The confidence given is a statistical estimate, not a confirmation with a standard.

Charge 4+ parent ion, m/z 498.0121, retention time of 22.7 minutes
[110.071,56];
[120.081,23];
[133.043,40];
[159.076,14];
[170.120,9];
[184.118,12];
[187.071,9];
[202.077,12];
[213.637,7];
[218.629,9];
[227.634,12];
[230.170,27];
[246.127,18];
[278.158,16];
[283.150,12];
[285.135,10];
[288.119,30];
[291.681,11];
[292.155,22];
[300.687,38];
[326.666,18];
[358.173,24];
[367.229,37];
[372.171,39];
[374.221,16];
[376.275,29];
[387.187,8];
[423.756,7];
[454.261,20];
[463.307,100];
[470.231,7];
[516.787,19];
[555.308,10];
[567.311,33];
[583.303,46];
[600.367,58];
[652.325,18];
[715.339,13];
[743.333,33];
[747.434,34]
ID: [+229.1629]-HSEC[+57.0215]ITGEVFHSK[+229.1629] (99%)
Mass error: +0.1 ppm
Matched intensity: 87%
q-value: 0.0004
Precursor neutral mass: 1988.019 Da
Fragment matches:
376.28: y1 +K[+229.1629]
463.31: y2 +S
600.37: y3 +H
300.69: y3^2
747.43: y4 +F
374.22: y4^2
423.76: y5^2 +V
516.79: y7^2 +GE
567.31: y8^2 +T
367.23: b1 +[+229.1629]-H
184.12: b1^2
454.26: b2 +S
227.63: b2^2
583.30: b3 +E
292.16: b3^2
743.33: b4 +C[+57.0215]
372.17: b4^2
291.68: y3-18^2
218.63: b2-18^2
283.15: b3-18^2
470.23: b6-18^2
555.31: a3
715.34: a4
159.08: internal TG
187.07: internal GE
285.14: internal FH
288.12: internal TGE
387.19: internal TGEV
110.07: imm H
120.08: imm F
133.04: imm C(cam)
230.17: whole tag

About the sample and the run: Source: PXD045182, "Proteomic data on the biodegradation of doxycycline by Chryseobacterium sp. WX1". Sampled organism(s): Chryseobacterium sp. P567. The sample: strain: WX1; material: cells; time: 24 h; medium: doxycycline degradation medium. Digestion was done with trypsin. These are HCD spectra acquired on Orbitrap Exploris 480.